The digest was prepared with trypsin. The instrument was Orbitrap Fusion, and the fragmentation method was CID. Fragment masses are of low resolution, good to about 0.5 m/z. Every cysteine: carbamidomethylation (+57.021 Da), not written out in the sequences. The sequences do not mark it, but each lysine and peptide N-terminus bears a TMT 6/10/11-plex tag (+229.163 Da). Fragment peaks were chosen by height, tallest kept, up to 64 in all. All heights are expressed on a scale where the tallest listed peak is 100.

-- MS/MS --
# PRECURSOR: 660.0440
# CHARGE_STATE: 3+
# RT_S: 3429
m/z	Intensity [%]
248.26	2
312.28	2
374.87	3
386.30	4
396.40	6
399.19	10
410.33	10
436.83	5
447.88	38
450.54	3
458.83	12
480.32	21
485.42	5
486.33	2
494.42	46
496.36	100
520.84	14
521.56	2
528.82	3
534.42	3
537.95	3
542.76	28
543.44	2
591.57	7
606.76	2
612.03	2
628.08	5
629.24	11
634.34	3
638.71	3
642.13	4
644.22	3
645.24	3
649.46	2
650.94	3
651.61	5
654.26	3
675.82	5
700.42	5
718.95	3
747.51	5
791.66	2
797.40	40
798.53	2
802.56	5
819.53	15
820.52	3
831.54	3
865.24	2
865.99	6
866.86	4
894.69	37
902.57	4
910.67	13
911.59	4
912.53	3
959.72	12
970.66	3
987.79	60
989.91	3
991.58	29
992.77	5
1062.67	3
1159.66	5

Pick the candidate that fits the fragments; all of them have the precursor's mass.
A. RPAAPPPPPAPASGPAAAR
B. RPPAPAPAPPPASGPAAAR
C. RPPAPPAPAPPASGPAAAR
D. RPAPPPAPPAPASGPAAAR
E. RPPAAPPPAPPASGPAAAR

Selected: B, RPPAPAPAPPPASGPAAAR.

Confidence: secure
Annotation: b1 386.30 | y9++ 399.19 | b6++ 410.33 | y10++ 447.88 | b7++ 458.83 | y5 485.42 | y5 13C 486.33 | b8++ 494.42 | y11++ 496.36 | b9++ 542.76 | b10++ 591.57 | y7 629.24 | b4 651.61 | y8 700.42 | b13++ 718.95 | b14++ 747.51 | y9 or y18++ 797.40 | b6-NH3 802.56 | b6 819.53 | b6 13C 820.52 | b16++ 831.54 | y10 894.69 | b18++ 902.57 | a8 959.72 | b8-NH3 970.66 | b8 987.79 | y11 991.58 | y11 13C 992.77 | y12 1062.67 | y13 1159.66